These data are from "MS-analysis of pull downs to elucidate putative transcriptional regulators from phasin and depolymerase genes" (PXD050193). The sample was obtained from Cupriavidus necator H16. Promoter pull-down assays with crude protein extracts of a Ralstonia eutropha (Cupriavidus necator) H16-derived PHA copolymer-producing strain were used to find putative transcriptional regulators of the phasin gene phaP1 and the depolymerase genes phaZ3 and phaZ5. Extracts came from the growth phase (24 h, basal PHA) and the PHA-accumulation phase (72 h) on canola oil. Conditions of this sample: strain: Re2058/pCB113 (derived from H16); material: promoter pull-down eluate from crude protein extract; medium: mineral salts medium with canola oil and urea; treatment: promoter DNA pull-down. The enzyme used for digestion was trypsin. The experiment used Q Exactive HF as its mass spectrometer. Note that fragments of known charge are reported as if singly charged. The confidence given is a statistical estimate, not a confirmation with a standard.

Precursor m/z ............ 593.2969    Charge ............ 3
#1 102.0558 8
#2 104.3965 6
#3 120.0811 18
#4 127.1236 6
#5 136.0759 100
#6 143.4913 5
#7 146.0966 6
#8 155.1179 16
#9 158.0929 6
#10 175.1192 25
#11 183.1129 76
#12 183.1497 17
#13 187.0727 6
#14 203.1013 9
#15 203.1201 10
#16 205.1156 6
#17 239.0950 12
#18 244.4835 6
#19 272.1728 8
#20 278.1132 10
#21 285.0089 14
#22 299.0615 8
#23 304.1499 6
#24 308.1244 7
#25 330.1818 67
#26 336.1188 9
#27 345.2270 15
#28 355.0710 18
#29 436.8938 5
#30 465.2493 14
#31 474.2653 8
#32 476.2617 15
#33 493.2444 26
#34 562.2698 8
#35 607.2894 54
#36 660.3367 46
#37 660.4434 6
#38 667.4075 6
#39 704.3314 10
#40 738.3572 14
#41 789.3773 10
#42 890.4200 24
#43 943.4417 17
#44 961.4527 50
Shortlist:
- [Delta:H(2)C(2)]-VGFYNPLATEGEEGLR: fairly confident
Precursor error: +0.3 ppm
Explained intensity: 75%
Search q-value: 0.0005
Neutral mass: 1776.869 Da
Peak annotations: immonium E = 102.0558; immonium F = 120.0811; immonium Y = 136.0759; a2 = 155.1179; y1-NH3 = 158.0929; y1 = 175.1192; b2 = 183.1129; int. EG = 187.0727; int. YN = 278.1132; b3 = 330.1818; y3 = 345.2270; a4 = 465.2493; y4 = 474.2653; b4 = 493.2444; b5 = 607.2894; y6 = 660.3367; b6 = 704.3314; y7 = 789.3773; y8 = 890.4200; y9-H2O = 943.4417; y9 = 961.4527